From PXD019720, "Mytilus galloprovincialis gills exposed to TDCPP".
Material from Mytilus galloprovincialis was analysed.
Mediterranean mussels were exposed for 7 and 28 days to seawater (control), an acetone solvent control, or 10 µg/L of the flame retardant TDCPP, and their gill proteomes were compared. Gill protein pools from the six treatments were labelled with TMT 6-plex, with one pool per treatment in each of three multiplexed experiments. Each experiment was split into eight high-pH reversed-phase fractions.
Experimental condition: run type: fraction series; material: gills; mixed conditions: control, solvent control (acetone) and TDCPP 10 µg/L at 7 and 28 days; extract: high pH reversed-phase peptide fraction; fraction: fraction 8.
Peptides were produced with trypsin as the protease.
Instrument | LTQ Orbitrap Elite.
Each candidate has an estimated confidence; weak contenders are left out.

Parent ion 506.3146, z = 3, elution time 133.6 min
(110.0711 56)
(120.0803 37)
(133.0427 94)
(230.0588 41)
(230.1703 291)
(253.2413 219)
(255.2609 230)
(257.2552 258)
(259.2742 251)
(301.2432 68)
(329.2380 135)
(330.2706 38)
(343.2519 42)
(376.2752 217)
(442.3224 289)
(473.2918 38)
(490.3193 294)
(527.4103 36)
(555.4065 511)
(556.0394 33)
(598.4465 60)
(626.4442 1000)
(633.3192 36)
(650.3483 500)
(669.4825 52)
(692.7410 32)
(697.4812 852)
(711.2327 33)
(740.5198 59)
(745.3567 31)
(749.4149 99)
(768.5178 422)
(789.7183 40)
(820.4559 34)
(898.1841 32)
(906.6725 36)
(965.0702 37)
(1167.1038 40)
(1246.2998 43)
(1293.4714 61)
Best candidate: (+229.16)-VLLAAAVC(+57.02)NK(+229.16)
Estimated confidence: very high
Alternative assignments: nothing close
Theoretical neutral mass: 1515.9213 Da
Precursor error: +0.5 ppm
Intensity explained: 76%
Bond coverage: 9 of 9
From protein: Coatomer subunit delta (MGAL_10B042941, A0A8B6E248)
Position in protein: 14-23
Observed mass: 1515.922 Da
Assignments: 133.0427 [imm. C(cam)]; 230.1703 [intact tag]; 301.2432 [a1]; 329.2380 [b1]; 376.2752 [y1]; 442.3224 [b2]; 473.2918 [y2-NH3]; 490.3193 [y2]; 527.4103 [a3]; 555.4065 [b3]; 598.4465 [a4]; 626.4442 [b4]; 633.3192 [y3-NH3]; 650.3483 [y3]; 669.4825 [a5]; 697.4812 [b5]; 740.5198 [a6]; 749.4149 [y4]; 768.5178 [b6]; 820.4559 [y5]